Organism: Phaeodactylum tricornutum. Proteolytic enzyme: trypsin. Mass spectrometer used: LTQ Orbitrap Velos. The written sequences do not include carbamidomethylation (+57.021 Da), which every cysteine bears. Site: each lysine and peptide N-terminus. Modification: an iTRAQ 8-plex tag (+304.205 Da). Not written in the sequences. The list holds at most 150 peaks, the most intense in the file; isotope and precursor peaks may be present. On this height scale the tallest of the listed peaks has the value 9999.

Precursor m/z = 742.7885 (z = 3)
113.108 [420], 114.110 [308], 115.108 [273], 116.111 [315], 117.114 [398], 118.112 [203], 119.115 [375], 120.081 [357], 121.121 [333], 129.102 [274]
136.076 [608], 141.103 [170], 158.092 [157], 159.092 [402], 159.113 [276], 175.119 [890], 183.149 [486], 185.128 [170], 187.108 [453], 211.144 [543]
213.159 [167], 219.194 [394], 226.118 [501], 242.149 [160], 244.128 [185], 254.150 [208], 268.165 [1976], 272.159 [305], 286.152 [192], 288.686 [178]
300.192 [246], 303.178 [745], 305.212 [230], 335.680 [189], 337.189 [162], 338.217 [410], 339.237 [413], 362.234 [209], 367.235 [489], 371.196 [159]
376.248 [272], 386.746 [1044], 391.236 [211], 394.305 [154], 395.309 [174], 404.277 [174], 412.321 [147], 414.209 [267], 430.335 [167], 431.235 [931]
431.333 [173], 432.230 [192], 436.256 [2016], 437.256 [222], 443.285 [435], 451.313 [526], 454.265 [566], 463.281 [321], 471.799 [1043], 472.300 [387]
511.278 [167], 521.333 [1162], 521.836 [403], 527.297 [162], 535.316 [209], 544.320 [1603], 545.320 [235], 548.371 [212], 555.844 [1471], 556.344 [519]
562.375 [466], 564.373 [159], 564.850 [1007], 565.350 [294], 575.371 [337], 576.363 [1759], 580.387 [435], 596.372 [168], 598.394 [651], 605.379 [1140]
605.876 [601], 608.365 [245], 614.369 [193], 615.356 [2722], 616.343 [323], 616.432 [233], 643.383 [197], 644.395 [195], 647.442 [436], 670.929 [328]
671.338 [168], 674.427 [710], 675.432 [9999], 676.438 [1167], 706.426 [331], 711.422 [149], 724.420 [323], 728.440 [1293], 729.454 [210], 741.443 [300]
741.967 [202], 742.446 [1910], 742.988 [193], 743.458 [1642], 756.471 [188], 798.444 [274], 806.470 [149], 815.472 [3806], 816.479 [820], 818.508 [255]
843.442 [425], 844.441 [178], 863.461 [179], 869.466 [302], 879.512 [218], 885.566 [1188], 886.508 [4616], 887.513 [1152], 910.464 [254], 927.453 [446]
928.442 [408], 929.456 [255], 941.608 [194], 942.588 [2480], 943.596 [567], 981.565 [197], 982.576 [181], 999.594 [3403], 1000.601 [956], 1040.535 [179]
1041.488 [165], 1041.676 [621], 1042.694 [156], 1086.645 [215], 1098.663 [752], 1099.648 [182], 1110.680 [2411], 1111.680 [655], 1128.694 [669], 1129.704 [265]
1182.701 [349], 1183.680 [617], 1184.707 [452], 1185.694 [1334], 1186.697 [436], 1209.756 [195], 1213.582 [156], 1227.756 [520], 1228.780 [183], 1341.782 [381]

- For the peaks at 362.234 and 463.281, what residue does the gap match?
  A residue mass of 101.048, that of threonine (T), matches the observed gap of 101.047.

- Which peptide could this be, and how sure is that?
  GTLVPLGVSVLASLALQQR
Posterior probability: 99%

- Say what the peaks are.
  reporter 113.108; reporter 114.110; reporter 115.108; reporter 116.111; reporter 117.114; reporter 118.112; reporter 119.115; reporter 121.121; y1-NH3+ 158.092; internal VS-CO 159.113; y1+ 175.119; internal PL-CO 183.149; internal LA 185.128; internal VS 187.108; internal PL 211.144; internal LV 213.159; internal GVS-H2O 226.118; internal LQ 242.149; internal GVS 244.128; internal LAS-H2O 254.150; internal PLG 268.165; internal LAS 272.159; y2-NH3+ 286.152; internal SVL 300.192; y2+ 303.178; cleaved tag 305.212; b1+ 362.234; internal VPLG 367.235; y3-NH3+ 414.209; y3+ 431.235; internal PLGVS 454.265; b2+ 463.281; y4-NH3+ 527.297; y4+ 544.320; y4+ 13C 545.320; a3+ 548.371; b3+ 576.363; y5+ 615.356; a4+ 647.442; b4+ 675.432; b4+ 13C 676.438; y6+ 728.440; y7-NH3+ 798.444; y7+ 815.472; y7+ 13C 816.479; b6+ 885.566; y8+ 886.508; y8+ 13C 887.513; b7+ 942.588; b7+ 13C 943.596; y9+ 999.594; y9+ 13C 1000.601; y10+ 1098.663; b9-H2O+ 1110.680; b9-H2O+ 13C 1111.680; b9+ 1128.694; b9+ 13C 1129.704; y11+ 1185.694; y11+ 13C 1186.697; b10-H2O+ 1209.756; b10+ 1227.756; y13+ 1341.782

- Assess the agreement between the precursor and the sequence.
  Theoretical m/z = 742.7877, thus error = +1.0 ppm.

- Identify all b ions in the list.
  b1, b2, b3, b4, b6, b7, b9 and b10.

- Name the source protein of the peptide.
  Uncharacterized protein (PTTT1_LOCUS25396, A0A8J9SX30), residues 436 to 454.

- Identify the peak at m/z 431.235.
  The m/z 431.235 peak is y3+, meaning the last 3 residues (QQR), charge 1+.